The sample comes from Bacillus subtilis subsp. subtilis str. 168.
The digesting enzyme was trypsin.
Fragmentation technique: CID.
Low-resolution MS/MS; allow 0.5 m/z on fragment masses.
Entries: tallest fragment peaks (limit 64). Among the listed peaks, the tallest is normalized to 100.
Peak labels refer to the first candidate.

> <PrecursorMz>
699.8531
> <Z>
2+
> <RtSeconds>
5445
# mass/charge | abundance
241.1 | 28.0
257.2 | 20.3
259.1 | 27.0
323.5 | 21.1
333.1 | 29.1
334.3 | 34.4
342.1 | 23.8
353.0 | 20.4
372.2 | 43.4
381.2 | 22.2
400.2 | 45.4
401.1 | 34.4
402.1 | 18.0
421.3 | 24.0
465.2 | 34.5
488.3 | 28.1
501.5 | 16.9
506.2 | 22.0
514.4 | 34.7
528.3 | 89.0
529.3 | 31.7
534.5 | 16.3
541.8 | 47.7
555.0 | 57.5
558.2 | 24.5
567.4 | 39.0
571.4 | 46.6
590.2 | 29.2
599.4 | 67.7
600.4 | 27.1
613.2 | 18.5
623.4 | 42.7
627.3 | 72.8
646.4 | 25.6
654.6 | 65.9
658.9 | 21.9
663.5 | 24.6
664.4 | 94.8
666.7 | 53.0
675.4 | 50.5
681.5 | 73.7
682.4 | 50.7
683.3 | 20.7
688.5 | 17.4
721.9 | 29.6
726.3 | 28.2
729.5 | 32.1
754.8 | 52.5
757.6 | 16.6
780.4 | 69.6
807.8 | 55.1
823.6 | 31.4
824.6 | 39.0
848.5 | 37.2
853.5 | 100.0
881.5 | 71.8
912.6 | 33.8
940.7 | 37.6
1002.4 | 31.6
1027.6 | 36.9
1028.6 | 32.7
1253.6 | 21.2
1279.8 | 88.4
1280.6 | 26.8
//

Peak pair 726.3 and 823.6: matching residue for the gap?
The gap comes to 97.3. The residue that fits is proline (P), residue mass 97.1.

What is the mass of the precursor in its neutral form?
1397.692 Da, calculated as (m/z − 1.00728) × 2.

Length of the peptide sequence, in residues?
Residues: 12.

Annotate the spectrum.
528.3 y4, 627.3 y5 +V, 726.3 y6 +V, 823.6 y7 +P, 1027.6 y9 +FG, 514.4 y9++, 259.1 b2 +EE, 372.2 b3 +L, 241.1 b2-H2O, 558.2 b5-H2O, 853.5 b8-H2O, 529.3 y4 M+1

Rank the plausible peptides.
EELFGPVVSFM[+15.9949]K
Assignment confidence: secure, 99%

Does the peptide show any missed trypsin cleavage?
No site was missed.

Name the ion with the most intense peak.
That's b8-H2O at m/z 853.5, in other words the first 8 residues (EELFGPVV), charge 1+ after loss of water.

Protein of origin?
Benzaldehyde dehydrogenase YfmT (yfmT, O06478), residues 380 to 391.

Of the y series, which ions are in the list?
y4, y5, y6, y7 and y9.